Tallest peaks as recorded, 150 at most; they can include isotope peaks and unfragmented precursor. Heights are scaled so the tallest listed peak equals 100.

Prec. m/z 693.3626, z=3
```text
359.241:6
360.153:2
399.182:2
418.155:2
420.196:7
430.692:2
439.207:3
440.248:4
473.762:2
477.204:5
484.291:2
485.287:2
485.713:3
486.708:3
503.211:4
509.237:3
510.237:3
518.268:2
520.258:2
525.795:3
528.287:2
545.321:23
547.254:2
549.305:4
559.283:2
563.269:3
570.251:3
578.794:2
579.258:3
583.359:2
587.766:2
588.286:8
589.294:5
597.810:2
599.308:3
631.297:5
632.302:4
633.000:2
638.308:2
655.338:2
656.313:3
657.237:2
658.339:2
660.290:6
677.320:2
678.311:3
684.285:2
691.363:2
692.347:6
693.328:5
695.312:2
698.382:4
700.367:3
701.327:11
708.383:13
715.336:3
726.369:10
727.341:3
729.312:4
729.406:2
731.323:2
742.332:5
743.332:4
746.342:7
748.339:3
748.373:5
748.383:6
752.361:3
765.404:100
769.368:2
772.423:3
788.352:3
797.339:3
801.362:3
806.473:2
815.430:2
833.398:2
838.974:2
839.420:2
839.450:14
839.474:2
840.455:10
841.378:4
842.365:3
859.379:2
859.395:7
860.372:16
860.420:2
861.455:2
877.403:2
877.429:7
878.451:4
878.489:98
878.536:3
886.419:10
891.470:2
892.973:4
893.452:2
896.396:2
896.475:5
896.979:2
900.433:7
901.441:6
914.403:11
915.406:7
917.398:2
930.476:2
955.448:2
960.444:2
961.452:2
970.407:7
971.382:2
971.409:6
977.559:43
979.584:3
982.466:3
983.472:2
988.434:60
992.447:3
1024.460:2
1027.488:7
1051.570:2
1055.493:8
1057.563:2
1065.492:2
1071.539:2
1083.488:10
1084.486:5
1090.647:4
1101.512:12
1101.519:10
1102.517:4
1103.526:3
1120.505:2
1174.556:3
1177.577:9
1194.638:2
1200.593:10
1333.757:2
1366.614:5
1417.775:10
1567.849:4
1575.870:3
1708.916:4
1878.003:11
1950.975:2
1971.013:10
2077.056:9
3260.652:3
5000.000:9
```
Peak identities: 359.241 y3 +AIR; 545.321 y4 +W; 708.383 y5 +Y; 765.404 y6 +G; 878.489 y7 +L; 977.559 y8 +V; 1090.647 y9 +L; 1575.870 y13; 1878.003 y16 +SNT; 503.211 b5; 746.342 b7 +DK; 860.372 b8 +N; 430.692 b8(2+); 988.434 b9 +Q; 1101.519 b10 +L; 1200.593 b11 +V; 860.420 b15(2+); 691.363 y5-NH3; 748.373 y6-NH3; 861.455 y7-NH3; 729.312 b7-NH3; 842.365 b8-H2O; 485.713 b9-H2O(2+); 960.444 a9; 418.155 internal-SNTD; 484.291 internal-KNQL; 520.258 internal-LGYW; 961.452 a9 isotope; 1102.517 b10 isotope; 1103.526 b10 2nd isotope
Best candidate: (ac)-SASNTDKNQLVLGYWAIR (0.98)
Modified residues: acetylation on the N-terminus | Chemical formula: C92H144N26O29 | Calculated mass: 2077.0593 Da | Error: +3.2 ppm | Explained intensity: 49% | Backbone bonds with an ion: 11 of 17 | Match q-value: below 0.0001 | Precursor neutral mass: 2077.066 Da | Order not fixed by the main ion series: S1-A2, S3-T5, D6-K7, A16-R18

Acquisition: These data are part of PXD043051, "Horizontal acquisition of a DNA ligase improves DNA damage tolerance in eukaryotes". In terms of species, the sample is from Adineta vaga. Recorded for this sample: material: whole animal soluble protein extract. Proteolysis was carried out with trypsin. The instrument used was timsTOF Pro.